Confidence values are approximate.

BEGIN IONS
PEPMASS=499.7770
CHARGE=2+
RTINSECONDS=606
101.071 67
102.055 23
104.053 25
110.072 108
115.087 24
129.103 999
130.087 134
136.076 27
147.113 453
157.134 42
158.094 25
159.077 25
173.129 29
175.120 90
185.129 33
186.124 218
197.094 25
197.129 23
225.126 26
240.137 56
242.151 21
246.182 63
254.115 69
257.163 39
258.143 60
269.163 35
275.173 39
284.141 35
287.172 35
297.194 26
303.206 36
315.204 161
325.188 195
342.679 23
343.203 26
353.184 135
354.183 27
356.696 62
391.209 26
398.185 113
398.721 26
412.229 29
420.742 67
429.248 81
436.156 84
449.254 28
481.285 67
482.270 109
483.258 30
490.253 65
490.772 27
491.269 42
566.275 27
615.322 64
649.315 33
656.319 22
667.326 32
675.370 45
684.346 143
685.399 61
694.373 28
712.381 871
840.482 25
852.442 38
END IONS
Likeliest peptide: TGKPWNPAK
P(correct): 99%
Mods: none | Monoisotopic mass: 997.5345 Da | Intensity explained: 67% | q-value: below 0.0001 | Species: Nitratidesulfovibrio vulgaris | Measured neutral mass: 997.539 Da | Residues the ladder does not order: none
Marked peaks:
- 147.11: y(1)
- 315.20: y(3)
- 429.25: y(4)
- 615.32: y(5)
- 712.38: y(6)
- 356.70: y(6)++
- 840.48: y(7)
- 420.74: y(7)++
- 449.25: y(8)++
- 159.08: b(2)
- 287.17: b(3)
- 684.35: b(6)
- 342.68: b(6)++
- 391.21: b(7)++
- 852.44: b(8)
- 129.10: y(1)-H2O
- 130.09: y(1)-NH3
- 297.19: y(3)-H2O
- 412.23: y(7)-NH3++
- 269.16: b(3)-H2O
- 667.33: b(6)-NH3
- 490.77: precursor-H2O++
- 491.27: precursor-NH3++
- 186.12: internal GK
- 284.14: internal PW
- 398.19: internal PWN
- 566.28: internal PWNPA

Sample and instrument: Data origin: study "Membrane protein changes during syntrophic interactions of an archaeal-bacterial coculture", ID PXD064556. Species listed for the study: Nitratidesulfovibrio vulgaris str. Hildenborough and Methanococcus maripaludis S2. Sample details: material: whole cells; medium: CCMA medium, anaerobic, 37 °C; time: stationary phase. The proteins underwent trypsin digestion. The instrument was Orbitrap Exploris 480, and the fragmentation method was HCD.